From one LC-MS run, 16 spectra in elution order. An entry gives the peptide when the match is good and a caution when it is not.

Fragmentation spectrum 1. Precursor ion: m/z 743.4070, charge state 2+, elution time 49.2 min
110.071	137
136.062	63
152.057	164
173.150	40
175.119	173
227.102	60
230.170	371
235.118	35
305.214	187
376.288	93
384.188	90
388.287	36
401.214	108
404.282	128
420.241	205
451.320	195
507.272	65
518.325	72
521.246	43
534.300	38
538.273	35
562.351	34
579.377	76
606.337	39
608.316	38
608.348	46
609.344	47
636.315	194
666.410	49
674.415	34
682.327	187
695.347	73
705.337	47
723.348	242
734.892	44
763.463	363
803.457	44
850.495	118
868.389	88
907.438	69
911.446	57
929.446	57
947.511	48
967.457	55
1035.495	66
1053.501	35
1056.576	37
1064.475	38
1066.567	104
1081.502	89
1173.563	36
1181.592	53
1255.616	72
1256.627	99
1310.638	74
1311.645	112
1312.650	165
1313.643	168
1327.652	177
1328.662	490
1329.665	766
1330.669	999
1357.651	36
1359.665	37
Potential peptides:
  [TMTpro]-DSESPSQK[TMTpro], 0.99
Theoretical neutral mass: 1484.7968 Da
Precursor error: +1.8 ppm
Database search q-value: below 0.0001
Source protein: Treacle protein (TCOF1, Q13428)
Order taken from the database: none
Fragment assignments: intact tag (305.214); b1 (420.241); y1 (451.320); b2 (507.272); y2-NH3 (562.351); y2 (579.377); a3 (608.316); b3 (636.315); y3 (666.410); a4 (695.347); b4-H2O (705.337); b4 (723.348); parent-NH3++ (734.892); y4 (763.463); y5 (850.495); b6 (907.438); b7 (1035.495); y7 (1066.567)
Probably mixed in: [TMTpro]-VNVGEGSHPER/2 at m/z 742.89, with y1 (175.119); y3 (401.214); b2 (518.325); y4 (538.273); b4 (674.415); y6 (682.327); b5 (803.457); y8 (868.389); b7 (947.511); y9 (967.457); y10 (1081.502)

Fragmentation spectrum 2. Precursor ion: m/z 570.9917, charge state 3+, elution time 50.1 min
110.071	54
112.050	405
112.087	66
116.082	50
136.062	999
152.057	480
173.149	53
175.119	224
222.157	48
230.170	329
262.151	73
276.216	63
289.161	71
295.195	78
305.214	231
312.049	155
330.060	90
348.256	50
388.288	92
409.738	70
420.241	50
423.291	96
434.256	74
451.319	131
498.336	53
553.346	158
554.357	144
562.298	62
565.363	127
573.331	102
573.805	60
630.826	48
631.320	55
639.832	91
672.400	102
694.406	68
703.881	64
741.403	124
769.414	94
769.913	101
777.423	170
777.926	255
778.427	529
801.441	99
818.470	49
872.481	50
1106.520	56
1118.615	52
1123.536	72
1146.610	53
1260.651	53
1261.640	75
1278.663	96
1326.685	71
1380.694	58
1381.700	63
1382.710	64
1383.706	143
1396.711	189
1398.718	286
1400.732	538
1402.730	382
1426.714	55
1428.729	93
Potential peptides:
  [TMTpro]-ERVEAQENK[TMTpro], 0.90
Theoretical neutral mass: 1709.9557 Da
Precursor error: -1.4 ppm
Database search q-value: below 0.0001
Source protein: Apoptosis-stimulating of p53 protein 1 (PPP1R13B, Q96KQ4)
Order taken from the database: R2-E4, A5-Q6
Fragment assignments: imm. R-NH3 (112.087); intact tag (305.214); b4++ (409.738); b1 (434.256); y1 (451.319); y2 (565.363); b2-NH3 (573.331); b7++ (573.805); b8++ (630.826); b3-NH3 (672.400); y3 (694.406); b4-NH3 (801.441); b4 (818.470); b5-NH3 (872.481); a7 (1118.615); b7 (1146.610); b8 (1260.651)

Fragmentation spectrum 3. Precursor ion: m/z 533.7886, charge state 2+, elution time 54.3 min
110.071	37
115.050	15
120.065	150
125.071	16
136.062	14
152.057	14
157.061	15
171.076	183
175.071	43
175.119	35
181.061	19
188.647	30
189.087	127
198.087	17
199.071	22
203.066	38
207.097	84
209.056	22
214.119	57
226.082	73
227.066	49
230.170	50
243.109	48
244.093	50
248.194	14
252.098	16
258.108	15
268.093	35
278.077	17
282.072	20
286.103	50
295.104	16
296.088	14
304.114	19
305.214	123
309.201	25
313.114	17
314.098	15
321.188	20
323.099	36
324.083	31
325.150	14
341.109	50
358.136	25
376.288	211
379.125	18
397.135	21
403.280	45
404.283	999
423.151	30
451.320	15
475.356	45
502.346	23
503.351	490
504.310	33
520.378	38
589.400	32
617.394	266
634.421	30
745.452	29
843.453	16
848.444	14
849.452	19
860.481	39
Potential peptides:
  [TMTpro]-VVNQDST, 0.95
Theoretical neutral mass: 1065.5627 Da
Precursor error: -0.0 ppm
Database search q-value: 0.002
Source protein: Fibroblast growth factor 12 (FGF12, P61328)
Order taken from the database: none
Fragment assignments: y1 (120.065); DS-CO internal (175.071); y2-H2O (189.087); DS internal (203.066); y2 (207.097); VN internal (214.119); NQ internal (243.109); QD internal (244.093); y3-H2O (304.114); intact tag (305.214); NQD internal (358.136); a1 (376.288); b1 (404.283); a2 (475.356); b2 (503.351); a3 (589.400); b3 (617.394); b4 (745.452); b5-NH3 (843.453); b5 (860.481)

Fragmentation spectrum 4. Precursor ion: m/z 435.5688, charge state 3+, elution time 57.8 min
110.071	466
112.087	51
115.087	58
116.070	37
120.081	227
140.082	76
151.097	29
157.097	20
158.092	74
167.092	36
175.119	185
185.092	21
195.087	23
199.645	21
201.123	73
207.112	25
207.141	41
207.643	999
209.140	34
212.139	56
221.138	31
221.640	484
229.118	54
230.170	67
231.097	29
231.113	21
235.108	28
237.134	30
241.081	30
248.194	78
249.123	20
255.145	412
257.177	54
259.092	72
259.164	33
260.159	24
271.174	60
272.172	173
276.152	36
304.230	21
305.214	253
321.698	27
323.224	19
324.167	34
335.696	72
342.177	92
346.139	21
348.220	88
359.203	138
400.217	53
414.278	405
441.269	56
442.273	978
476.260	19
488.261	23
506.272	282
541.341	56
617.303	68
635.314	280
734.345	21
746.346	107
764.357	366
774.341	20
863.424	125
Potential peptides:
  [TMTpro]-HVEEFSPR, 0.99
Theoretical neutral mass: 1303.6845 Da
Precursor error: +0.0 ppm
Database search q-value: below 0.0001
Source protein: DNA replication licensing factor MCM6 (MCM6, Q14566)
Order taken from the database: none
Fragment assignments: imm. H (110.071); imm. R-NH3 (112.087); imm. F (120.081); SP-CO internal (157.097); y1-NH3 (158.092); y1 (175.119); SP internal (185.092); VE-CO internal (201.123); FS-CO internal (207.112); b1++ (221.640); VE internal (229.118); EE-CO internal (231.097); FS internal (235.108); EE-H2O internal (241.081); y2-NH3 (255.145); EE internal (259.092); b2++ (271.174); y2 (272.172); intact tag (305.214); b3++ (335.696); y3-NH3 (342.177); y3 (359.203); b4++ (400.217); a1 (414.278); b1 (442.273); y4-H2O (488.261); y4 (506.272); b2 (541.341); y5-H2O (617.303); y5 (635.314); y6-H2O (746.346); y6 (764.357); y7 (863.424)

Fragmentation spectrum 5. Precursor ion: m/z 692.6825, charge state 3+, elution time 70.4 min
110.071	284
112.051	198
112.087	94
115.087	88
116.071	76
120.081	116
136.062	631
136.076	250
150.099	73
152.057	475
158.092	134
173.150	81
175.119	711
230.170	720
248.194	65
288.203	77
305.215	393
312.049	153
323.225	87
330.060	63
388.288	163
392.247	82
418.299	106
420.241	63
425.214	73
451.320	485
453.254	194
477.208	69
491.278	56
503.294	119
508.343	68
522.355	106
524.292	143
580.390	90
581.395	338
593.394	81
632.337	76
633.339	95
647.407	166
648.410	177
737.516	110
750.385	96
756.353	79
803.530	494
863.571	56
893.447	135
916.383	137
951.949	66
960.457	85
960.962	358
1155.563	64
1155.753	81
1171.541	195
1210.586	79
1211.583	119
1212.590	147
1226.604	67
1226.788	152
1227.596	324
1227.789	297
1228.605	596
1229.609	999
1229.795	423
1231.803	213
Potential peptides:
  [TMTpro]-ITRDDAAIC[Carbamidomethyl]TTEYSR, 0.99
Theoretical neutral mass: 2075.0278 Da
Precursor error: -1.0 ppm
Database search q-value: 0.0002
Source protein: Laminin subunit alpha-5 (LAMA5, O15230)
Order taken from the database: T2-D5, T10-E12, Y13-S14
Fragment assignments: imm. R-NH3 (112.087); imm. Y (136.076); y1-NH3 (158.092); y1 (175.119); intact tag (305.215); b1 (418.299); y3 (425.214); b5++ (453.254); b7++ (524.292); y6 (756.353); y7 (916.383); y10 (1171.541)

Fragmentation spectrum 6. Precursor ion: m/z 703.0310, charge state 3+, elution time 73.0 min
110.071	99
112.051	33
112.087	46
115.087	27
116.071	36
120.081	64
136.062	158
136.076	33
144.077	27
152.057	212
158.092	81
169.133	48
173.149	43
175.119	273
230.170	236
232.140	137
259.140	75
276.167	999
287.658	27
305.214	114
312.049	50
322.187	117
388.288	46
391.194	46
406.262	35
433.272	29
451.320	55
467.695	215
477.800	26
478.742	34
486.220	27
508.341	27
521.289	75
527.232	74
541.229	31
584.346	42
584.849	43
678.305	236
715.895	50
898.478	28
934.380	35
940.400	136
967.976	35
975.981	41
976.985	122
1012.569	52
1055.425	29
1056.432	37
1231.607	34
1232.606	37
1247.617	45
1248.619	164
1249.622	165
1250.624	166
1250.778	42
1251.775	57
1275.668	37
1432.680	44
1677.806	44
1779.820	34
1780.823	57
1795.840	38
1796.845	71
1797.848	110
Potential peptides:
  [TMTpro]-TDK[TMTpro]VDFDSAEDTR, 0.99
Theoretical neutral mass: 2106.0726 Da
Precursor error: -0.7 ppm
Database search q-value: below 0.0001
Source protein: DENN domain-containing protein 4C (DENND4C, Q5VZ89)
Order taken from the database: K3-V4, F6-D7, S8-E10
Fragment assignments: imm. R-NH3 (112.087); imm. F (120.081); y1-NH3 (158.092); y1 (175.119); y2-NH3 (259.140); y2 (276.167); intact tag (305.214); y3 (391.194); b1 (406.262); b2 (521.289); b5++ (584.346); b5++ M+1 (584.849); y6 (678.305); y8 (940.400); y9 (1055.425); y9 M+1 (1056.432)

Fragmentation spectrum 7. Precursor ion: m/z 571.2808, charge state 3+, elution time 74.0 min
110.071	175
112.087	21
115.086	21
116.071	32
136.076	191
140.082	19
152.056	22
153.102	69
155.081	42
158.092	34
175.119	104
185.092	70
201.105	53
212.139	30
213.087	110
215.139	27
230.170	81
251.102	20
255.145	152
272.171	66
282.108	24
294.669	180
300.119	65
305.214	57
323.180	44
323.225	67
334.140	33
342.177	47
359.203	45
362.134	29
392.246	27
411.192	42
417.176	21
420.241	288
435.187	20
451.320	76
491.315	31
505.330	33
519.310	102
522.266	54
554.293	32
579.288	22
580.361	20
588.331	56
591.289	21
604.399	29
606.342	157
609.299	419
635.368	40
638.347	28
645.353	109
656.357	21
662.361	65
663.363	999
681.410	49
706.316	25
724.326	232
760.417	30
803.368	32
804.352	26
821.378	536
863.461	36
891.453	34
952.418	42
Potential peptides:
  [TMTpro]-DVSGPMPDSYSPR, 0.99
Theoretical neutral mass: 1710.8208 Da
Precursor error: -0.1 ppm
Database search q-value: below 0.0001
Source protein: Valine--tRNA ligase (VARS1, P26640)
Order taken from the database: none
Fragment assignments: imm. R-NH3 (112.087); imm. Y (136.076); GP internal (155.081); y1-NH3 (158.092); y1 (175.119); SP internal (185.092); PD internal (213.087); SY internal (251.102); y2-NH3 (255.145); y2 (272.171); PDS-H2O internal (282.108); PDS internal (300.119); intact tag (305.214); y3-NH3 (342.177); y3 (359.203); a1 (392.246); y7++ (411.192); b1 (420.241); SYSP internal (435.187); a2 (491.315); b2 (519.310); y4 (522.266); b3-H2O (588.331); y5-H2O (591.289); b3 (606.342); y5 (609.299); a4 (635.368); b4-H2O (645.353); b4 (663.363); y6-H2O (706.316); y6 (724.326); b5 (760.417); y7-H2O (803.368); y7-NH3 (804.352); y7 (821.378); a6 (863.461); b6 (891.453); y8 (952.418)

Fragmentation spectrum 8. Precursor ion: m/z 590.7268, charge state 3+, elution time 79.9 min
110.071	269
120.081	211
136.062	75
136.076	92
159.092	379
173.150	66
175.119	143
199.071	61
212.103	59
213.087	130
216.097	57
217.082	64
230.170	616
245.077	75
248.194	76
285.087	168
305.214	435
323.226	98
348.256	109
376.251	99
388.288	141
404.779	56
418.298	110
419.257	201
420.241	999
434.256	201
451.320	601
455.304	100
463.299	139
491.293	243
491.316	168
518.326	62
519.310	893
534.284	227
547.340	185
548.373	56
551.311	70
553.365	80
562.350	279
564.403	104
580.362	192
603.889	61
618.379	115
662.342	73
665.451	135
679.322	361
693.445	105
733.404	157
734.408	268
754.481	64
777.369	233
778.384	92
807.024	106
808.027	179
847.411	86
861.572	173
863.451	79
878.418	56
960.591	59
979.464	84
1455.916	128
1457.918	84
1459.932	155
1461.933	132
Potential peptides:
  [TMTpro]-AK[TMTpro]TPVTLK[TMTpro], 0.90
Theoretical neutral mass: 1769.1596 Da
Precursor error: -0.6 ppm
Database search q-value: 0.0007
Source protein: Lamina-associated polypeptide 2, isoforms beta/gamma (TMPO, P42167)
Order taken from the database: P4-V5
Fragment assignments: intact tag (305.214); a1 (348.256); b1 (376.251); b2++ (404.779); y1 (451.320); b3++ (455.304); b5++ (553.365); y2 (564.403); b6++ (603.889); y3 (665.451); y5 (861.572)

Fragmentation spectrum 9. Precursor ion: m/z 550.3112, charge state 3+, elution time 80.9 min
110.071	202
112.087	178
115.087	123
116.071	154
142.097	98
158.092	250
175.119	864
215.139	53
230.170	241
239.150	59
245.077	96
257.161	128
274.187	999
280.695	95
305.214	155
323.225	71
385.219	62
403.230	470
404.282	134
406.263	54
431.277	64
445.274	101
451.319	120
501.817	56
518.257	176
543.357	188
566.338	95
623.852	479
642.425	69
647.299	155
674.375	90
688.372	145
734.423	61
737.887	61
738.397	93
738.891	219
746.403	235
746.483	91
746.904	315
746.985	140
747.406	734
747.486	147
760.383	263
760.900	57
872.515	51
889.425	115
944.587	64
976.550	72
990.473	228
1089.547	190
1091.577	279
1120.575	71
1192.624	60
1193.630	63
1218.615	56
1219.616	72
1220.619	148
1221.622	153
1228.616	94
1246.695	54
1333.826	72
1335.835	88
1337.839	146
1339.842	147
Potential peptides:
  [TMTpro]-VRVTELEDEVR, 0.99
Theoretical neutral mass: 1647.9116 Da
Precursor error: +0.1 ppm
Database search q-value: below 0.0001
Source protein: WD repeat-containing protein 18 (WDR18, Q9BV38)
Order taken from the database: none
Fragment assignments: imm. R-NH3 (112.087); y1-NH3 (158.092); y1 (175.119); ED internal (245.077); y2-NH3 (257.161); y2 (274.187); b2++ (280.695); intact tag (305.214); y3-H2O (385.219); y3 (403.230); b1 (404.282); b5++ (445.274); b6++ (501.817); y4 (518.257); b2-NH3 (543.357); b7++ (566.338); b8++ (623.852); b3-NH3 (642.425); y5 (647.299); b9++ (688.372); y6 (760.383); b5-NH3 (872.515); y7 (889.425); y8 (990.473); y9 (1089.547); y10-NH3 (1228.616); b8 (1246.695)

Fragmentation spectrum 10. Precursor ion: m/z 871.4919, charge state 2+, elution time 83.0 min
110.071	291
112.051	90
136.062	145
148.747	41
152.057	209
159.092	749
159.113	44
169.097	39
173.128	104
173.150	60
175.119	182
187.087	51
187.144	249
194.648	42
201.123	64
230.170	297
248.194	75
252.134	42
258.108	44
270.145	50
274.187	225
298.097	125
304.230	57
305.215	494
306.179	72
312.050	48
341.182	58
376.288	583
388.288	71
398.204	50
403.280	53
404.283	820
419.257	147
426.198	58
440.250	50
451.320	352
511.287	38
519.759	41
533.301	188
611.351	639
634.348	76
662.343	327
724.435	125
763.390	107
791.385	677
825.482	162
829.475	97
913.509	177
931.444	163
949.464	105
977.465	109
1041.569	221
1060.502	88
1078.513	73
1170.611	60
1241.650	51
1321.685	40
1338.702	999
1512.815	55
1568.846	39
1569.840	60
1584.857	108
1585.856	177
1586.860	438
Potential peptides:
  [TMTpro]-VPAEGAPTAAVAEVR, 0.99
Theoretical neutral mass: 1740.9695 Da
Precursor error: -0.1 ppm
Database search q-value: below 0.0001
Source protein: RNA polymerase II subunit A C-terminal domain phosphatase (CTDP1, Q9Y5B0)
Order taken from the database: G5-A6, P7-E13
Fragment assignments: y1 (175.119); APT-H2O internal (252.134); AEG internal (258.108); APT internal (270.145); y2 (274.187); intact tag (305.215); APTA internal (341.182); a1 (376.288); b1 (404.283); PAEGA internal (426.198); PTAAV internal (440.250); PTAAVA internal (511.287); b6 (829.475); y9 (913.509); y11 (1041.569); y12 (1170.611); y13 (1241.650); y14-NH3 (1321.685); y14 (1338.702)
Probably mixed in: [TMTpro]-NNEEWTVDSC[Carbamidomethyl]TEC[Carbamidomethyl]HC[Carbamidomethyl]QNSVTIC[Carbamidomethyl]K[TMTpro]/4 at m/z 870.64, with y1 (451.320); b2 (533.301); y2 (611.351); b3 (662.343); y3 (724.435); b4 (791.385); y4 (825.482); b5 (977.465); b6 (1078.513)

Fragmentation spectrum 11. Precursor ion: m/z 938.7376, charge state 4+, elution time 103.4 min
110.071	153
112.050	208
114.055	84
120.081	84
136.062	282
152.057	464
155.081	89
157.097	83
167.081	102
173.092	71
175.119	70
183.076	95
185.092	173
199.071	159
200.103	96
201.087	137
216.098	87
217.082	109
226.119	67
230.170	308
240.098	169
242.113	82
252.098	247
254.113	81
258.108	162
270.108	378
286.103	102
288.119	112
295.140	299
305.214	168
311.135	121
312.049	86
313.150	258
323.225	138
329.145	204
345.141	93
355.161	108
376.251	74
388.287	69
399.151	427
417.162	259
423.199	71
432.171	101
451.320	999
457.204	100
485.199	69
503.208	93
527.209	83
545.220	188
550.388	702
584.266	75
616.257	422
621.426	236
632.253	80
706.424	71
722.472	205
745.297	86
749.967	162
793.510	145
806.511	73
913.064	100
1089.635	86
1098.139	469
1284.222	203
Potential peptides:
  [Acetyl]-ASSEQAEQPSQPSSTPGSENVLPREPLIATAVK[TMTpro], 0.99
Theoretical neutral mass: 3750.9237 Da
Precursor error: -0.6 ppm
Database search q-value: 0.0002
Source protein: Peroxisomal membrane protein PEX14 (PEX14, O75381)
Order taken from the database: Q8-Q11, P12-T15, P16-E19, N20-V21, P23-I28
Fragment assignments: b1 (114.055); PG internal (155.081); PS-CO internal (157.097); PS-H2O internal (167.081); a2 (173.092); b2-H2O (183.076); PS internal (185.092); SE-H2O internal (199.071); QA internal (200.103); b2 (201.087); SQ internal (216.098); SE internal (217.082); QP internal (226.119); EQ-H2O internal (240.098); PGS internal (242.113); EQ internal (258.108); b3-H2O (270.108); b3 (288.119); QPS-H2O internal (295.140); intact tag (305.214); EQA-H2O internal (311.135); QPS internal (313.150); EQA internal (329.145); SEQ internal (345.141); EQP internal (355.161); b4-H2O (399.151); b4 (417.162); SSEQ internal (432.171); y1 (451.320); QAEQ internal (457.204); PGSEN internal (485.199); b5-H2O (527.209); b5 (545.220); y2 (550.388); PSQPSS internal (584.266); b6 (616.257); y3 (621.426); PREPLI internal (706.424); y4 (722.472); b7 (745.297); y11++ (749.967); y5 (793.510); y12++ (806.511); y14++ (913.064); y18-NH3++ (1089.635); y18++ (1098.139); y22++ (1284.222)

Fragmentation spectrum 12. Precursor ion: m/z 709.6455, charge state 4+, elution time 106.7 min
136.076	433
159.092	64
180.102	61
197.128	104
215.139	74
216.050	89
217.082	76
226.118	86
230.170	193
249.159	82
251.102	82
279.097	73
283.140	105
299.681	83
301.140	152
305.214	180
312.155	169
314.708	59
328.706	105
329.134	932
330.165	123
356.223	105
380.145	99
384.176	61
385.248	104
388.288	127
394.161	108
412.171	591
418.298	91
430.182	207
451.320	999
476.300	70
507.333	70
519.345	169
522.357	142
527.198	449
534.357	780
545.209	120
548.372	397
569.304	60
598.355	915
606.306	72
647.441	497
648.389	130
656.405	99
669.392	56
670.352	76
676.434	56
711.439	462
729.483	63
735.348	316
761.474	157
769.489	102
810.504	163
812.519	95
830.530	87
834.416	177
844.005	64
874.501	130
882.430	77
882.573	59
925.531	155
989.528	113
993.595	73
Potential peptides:
  [TMTpro]-DGEEVVESPALLLQK[TMTpro]EDTVR, 0.60
  something else, 0.40
Fragment assignments: intact tag (305.214); b3 (606.306); b4 (735.348); b5 (834.416); y12++ (844.005)
Probably mixed in: [TMTpro]-HTIIISWGGVNVPK[TMTpro]/3 at m/z 710.43, with y1 (451.320); y2 (548.372); y3 (647.441); b3 (656.405); b4 (769.489); b5 (882.573)

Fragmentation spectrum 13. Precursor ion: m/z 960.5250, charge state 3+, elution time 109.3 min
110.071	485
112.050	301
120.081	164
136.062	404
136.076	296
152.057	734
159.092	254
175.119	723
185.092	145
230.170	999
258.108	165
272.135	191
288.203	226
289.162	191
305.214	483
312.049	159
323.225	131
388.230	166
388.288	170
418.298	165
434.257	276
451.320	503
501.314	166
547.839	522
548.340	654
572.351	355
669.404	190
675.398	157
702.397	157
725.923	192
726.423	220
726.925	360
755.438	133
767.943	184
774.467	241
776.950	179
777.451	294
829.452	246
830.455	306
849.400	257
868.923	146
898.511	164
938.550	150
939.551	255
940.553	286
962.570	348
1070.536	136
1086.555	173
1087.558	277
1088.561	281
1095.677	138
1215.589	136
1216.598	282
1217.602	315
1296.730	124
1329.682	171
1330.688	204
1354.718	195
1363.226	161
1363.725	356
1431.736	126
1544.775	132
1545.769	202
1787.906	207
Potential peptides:
  [TMTpro]-EK[TMTpro]IDLENTLEQEQEALVNR, 0.99
Theoretical neutral mass: 2878.5533 Da
Precursor error: -0.0 ppm
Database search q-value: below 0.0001
Source protein: Coiled-coil domain-containing protein 6 (CCDC6, Q16204)
Order taken from the database: K2-D4, L5-N7, T8-L9, Q11-E12, Q13-E14
Fragment assignments: y1 (175.119); y2-NH3 (272.135); y2 (289.162); intact tag (305.214); y3 (388.230); b1 (434.257); y4 (501.314); b4++ (547.839); b4++ M+1 (548.340); y5 (572.351); b7++ (725.923); b7++ M+1 (726.423); b7++ M+2 (726.925); y7 (829.452); y9 (1086.555); y10 (1215.589)

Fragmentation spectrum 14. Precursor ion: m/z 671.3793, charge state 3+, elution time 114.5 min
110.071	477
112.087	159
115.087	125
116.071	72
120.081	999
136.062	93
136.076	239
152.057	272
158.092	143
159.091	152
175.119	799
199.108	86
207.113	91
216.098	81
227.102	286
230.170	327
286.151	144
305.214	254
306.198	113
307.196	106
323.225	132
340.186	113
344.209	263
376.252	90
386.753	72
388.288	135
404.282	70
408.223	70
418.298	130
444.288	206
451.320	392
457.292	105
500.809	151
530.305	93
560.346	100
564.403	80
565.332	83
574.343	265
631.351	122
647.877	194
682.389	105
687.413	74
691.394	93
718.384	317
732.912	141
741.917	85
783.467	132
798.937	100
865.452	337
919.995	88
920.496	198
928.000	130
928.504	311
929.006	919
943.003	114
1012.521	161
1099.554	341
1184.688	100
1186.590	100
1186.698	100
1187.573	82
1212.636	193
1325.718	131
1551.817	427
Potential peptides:
  [TMTpro]-RPEILSFFSTNLQR, 0.99
Theoretical neutral mass: 2011.1175 Da
Precursor error: -0.7 ppm
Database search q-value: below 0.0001
Source protein: Integrator complex subunit 1 (INTS1, Q8N201)
Order taken from the database: P2-E3, L12-Q13
Fragment assignments: imm. R-NH3 (112.087); imm. F (120.081); y1-NH3 (158.092); y1 (175.119); PE-CO internal (199.108); TN internal (216.098); PE internal (227.102); y2-NH3 (286.151); intact tag (305.214); PEI internal (340.186); b3++ (344.209); b5++ (457.292); b6++ (500.809); y4 (530.305); b7-H2O++ (565.332); b7++ (574.343); y5 (631.351); b8++ (647.877); b9-H2O++ (682.389); b3 (687.413); b9++ (691.394); y6 (718.384); b10-H2O++ (732.912); b10++ (741.917); b4-NH3 (783.467); b11++ (798.937); y7 (865.452); y8 (1012.521); y9 (1099.554); y10 (1212.636); y11 (1325.718); y13 (1551.817)

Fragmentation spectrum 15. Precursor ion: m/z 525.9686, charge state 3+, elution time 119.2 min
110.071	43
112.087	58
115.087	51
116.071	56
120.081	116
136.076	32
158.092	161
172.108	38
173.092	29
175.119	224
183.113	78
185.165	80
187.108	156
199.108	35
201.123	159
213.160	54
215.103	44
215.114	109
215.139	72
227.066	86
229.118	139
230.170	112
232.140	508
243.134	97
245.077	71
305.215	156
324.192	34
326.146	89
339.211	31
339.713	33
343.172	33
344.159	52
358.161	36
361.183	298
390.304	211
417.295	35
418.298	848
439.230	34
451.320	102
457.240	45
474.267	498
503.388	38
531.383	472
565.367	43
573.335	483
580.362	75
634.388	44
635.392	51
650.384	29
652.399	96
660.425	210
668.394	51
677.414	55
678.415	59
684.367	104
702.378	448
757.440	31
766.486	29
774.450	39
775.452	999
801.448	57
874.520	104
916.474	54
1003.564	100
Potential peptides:
  [TMTpro]-LLEDVEVLEGR, 0.99
Theoretical neutral mass: 1574.8840 Da
Precursor error: -0.0 ppm
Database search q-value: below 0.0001
Source protein: Striated muscle preferentially expressed protein kinase (SPEG, Q15772)
Order taken from the database: none
Fragment assignments: imm. R-NH3 (112.087); y1-NH3 (158.092); y1 (175.119); VL-CO internal (185.165); DV-CO internal (187.108); VE-CO internal (201.123); VL internal (213.160); DV internal (215.103); y2-NH3 (215.114); LE-CO internal (215.139); ED-H2O internal (227.066); VE internal (229.118); y2 (232.140); LE internal (243.134); ED internal (245.077); intact tag (305.215); y3-H2O (343.172); y3-NH3 (344.159); LED internal (358.161); y3 (361.183); a1 (390.304); b1 (418.298); y4-NH3 (457.240); y4 (474.267); a2 (503.388); b2 (531.383); y5 (573.335); b3 (660.425); y6-H2O (684.367); y6 (702.378); b4-H2O (757.440); b4 (775.452); y7 (801.448); b5 (874.520); y8 (916.474); b6 (1003.564)

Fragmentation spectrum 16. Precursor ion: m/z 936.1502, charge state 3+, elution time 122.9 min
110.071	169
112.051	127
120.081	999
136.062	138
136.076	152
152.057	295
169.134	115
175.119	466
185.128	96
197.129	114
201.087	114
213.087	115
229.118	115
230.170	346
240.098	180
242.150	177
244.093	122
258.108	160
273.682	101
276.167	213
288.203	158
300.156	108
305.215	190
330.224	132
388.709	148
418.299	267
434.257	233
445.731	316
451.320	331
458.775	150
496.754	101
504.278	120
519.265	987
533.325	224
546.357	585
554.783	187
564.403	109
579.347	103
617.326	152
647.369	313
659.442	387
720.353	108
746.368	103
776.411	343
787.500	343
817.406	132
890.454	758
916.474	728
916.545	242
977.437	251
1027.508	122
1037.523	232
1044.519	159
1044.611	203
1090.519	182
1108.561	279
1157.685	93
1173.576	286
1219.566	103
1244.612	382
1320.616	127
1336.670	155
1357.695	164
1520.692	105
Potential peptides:
  [TMTpro]-EVNENFAIDLIAEQPVSEVETR, 0.99
Theoretical neutral mass: 2805.4357 Da
Precursor error: -2.5 ppm
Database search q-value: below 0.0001
Source protein: NADH dehydrogenase [ubiquinone] iron-sulfur protein 6, mitochondrial (NDUFS6, O75380)
Order taken from the database: I8-D9, E13-Q14, P15-V16, S17-E18, V19-E20
Fragment assignments: imm. F (120.081); PV-CO internal (169.134); y1 (175.119); AI internal (185.128); PV internal (197.129); AE internal (201.087); ID internal (229.118); EQ-H2O internal (240.098); NE internal (244.093); EQ internal (258.108); y2 (276.167); AID internal (300.156); intact tag (305.215); b1 (434.257); y4 (504.278); b2 (533.325); b3 (647.369); y6 (720.353); b4 (776.411); b5 (890.454); y8 (916.474); y9-NH3 (1027.508); b6 (1037.523); b7 (1108.561); y10 (1173.576); y11 (1244.612); b9 (1336.670); y12 (1357.695)

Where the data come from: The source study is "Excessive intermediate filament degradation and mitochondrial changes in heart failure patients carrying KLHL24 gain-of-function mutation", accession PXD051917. Biological source: Homo sapiens. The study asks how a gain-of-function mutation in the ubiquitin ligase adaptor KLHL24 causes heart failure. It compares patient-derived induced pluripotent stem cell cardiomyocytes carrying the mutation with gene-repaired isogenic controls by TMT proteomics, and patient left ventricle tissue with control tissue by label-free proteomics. Digestion of the proteins employed trypsin. The mass spectrometer used was Orbitrap Exploris 480, with HCD as the fragmentation method.